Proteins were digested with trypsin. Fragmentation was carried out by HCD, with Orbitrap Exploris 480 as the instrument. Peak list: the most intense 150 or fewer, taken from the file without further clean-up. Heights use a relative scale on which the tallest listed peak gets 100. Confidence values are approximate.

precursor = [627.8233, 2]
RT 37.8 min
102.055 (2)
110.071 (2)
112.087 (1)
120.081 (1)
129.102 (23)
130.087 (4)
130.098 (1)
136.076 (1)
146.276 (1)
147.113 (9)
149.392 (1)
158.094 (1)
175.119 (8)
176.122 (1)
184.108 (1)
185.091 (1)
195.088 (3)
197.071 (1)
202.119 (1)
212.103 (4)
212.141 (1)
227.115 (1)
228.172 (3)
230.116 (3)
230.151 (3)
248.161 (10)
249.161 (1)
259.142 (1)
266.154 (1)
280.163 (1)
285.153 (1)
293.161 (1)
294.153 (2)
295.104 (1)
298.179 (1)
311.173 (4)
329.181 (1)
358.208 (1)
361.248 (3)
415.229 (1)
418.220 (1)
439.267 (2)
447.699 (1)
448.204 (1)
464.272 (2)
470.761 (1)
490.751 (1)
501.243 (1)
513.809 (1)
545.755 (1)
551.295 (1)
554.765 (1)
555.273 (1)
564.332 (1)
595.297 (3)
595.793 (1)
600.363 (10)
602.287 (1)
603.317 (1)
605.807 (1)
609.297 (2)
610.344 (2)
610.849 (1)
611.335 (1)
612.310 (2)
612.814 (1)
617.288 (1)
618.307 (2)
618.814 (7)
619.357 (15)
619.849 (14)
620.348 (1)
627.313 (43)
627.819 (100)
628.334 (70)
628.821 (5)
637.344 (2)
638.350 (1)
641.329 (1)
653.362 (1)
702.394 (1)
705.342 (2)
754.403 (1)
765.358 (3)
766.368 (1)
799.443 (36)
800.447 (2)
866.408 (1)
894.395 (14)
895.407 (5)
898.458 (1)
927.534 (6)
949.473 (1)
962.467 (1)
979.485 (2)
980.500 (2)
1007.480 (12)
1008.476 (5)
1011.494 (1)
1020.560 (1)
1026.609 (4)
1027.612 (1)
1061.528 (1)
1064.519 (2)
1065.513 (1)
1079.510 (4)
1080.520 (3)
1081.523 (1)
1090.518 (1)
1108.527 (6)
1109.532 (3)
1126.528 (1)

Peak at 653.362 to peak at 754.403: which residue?
Taking the difference yields 101.041, in agreement with threonine (T), residue mass 101.048.

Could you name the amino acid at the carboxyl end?
That is lysine (K).

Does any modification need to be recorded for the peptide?
Modifications to report: none.

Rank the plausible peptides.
{"SRQETYELTK": 0.99}

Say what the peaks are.
imm E = 102.06, imm R-NH3 = 112.09, y1-H2O = 129.10, y1-NH3 = 130.09, imm Y = 136.08, y1 = 147.11, b2-NH3 = 227.12, y2-H2O = 230.15, y2 = 248.16, y2 M+1 = 249.16, y3 = 361.25, b7²⁺ = 447.70, b7²⁺ M+1 = 448.20, b4 = 501.24, b9-H2O²⁺ = 545.76, b9²⁺ = 554.77, b5 = 602.29, prec-H2O²⁺ = 618.81, prec²⁺ = 627.82, y5 = 653.36, y6 = 754.40, b6 = 765.36, b6 M+1 = 766.37, y7-NH3 = 866.41, b7 = 894.40, a8 = 979.49, b8 = 1007.48, b8 M+1 = 1008.48, y8 = 1011.49, b9-H2O = 1090.52, b9 = 1108.53, b9 M+1 = 1109.53
Apparently also in the isolation window: QTVKPVNVNTR [z=2] - y1 = 175.12, b2 = 230.12, b3 = 329.18, y5 = 603.32, y6 = 702.39, y7 = 799.44, y8 = 927.53, y9 = 1026.61